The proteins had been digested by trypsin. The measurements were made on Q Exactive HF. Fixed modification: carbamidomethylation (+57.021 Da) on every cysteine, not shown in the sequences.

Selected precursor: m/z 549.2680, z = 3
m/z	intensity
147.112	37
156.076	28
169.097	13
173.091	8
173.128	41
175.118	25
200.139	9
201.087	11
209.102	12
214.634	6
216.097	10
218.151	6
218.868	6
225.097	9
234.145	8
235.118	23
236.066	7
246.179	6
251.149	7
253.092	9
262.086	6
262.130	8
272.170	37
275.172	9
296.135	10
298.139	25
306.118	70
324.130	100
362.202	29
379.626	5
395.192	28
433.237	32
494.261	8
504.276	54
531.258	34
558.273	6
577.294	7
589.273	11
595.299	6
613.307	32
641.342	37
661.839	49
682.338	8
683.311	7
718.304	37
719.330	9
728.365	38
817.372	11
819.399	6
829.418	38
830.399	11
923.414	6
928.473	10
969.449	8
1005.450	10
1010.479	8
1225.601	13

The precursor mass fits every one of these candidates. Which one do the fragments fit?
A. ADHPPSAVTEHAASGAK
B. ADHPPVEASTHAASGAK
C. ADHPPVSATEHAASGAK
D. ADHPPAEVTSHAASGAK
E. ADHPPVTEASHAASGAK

D fits best.

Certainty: 99%
Peak identities:
147.112  y1
169.097  int(PA)
173.091  y4-NH3^2
200.139  y2-H2O
201.087  int(AE)
209.102  int(HA)
216.097  int(ASG)
218.151  y2
225.097  int(SH)
235.118  int(HP)
253.092  int(DH)
275.172  y3
296.135  a3
298.139  int(PAE)
306.118  b3-H2O
324.130  b3
362.202  y4
395.192  int(PPAE)
433.237  y5
494.261  int(PPAEV)
504.276  y6
589.273  b6
613.307  y13^2
641.342  y7
661.839  y14^2
718.304  b7
728.365  y8
817.372  b8
829.418  y9
928.473  y10
1005.450  b10
1225.601  y13